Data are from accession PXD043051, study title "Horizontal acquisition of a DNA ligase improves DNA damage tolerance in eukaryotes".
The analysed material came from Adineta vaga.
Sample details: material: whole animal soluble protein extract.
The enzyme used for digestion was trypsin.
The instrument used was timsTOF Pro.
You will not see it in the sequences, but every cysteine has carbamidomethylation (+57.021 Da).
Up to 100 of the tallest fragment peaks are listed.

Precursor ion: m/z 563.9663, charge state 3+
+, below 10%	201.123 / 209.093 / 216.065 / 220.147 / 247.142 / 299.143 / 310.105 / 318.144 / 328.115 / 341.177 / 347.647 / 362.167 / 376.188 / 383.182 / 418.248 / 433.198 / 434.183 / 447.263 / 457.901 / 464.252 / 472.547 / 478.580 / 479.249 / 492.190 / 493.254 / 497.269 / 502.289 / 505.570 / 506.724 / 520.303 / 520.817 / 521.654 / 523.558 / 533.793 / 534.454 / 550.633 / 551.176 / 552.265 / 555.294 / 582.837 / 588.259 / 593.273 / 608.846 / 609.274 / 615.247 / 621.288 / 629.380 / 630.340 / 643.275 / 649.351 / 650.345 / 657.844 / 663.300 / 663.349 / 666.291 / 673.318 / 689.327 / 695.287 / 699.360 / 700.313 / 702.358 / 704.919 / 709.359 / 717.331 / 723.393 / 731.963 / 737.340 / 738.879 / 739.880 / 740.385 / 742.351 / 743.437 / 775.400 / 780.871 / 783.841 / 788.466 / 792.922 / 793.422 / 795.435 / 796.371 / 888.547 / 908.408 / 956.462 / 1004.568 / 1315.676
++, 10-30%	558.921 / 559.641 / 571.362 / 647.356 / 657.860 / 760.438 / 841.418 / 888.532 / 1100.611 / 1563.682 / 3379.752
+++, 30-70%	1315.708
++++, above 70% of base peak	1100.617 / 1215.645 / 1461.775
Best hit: DLFVDPDKLQCVLK [confident]
Modified residues: only the fixed ones
Explained intensity: 35%
Bond coverage: 8 of 13
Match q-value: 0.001
Observed mass: 1688.877 Da
Residues the ladder does not order: D1-L2, Q10-K14
Peak annotations: [(1461.775, "y12"), (1215.645, "y10"), (760.438, "y6"), (647.356, "y5"), (657.860, "y11^2+"), (888.532, "y7"), (1100.611, "y9"), (649.351, "y11-17^2+"), (630.340, "y5-17"), (328.115, "int. DPD"), (502.289, "y8^2+"), (376.188, "b3"), (742.351, "int. PDKLQC"), (201.123, "a2")]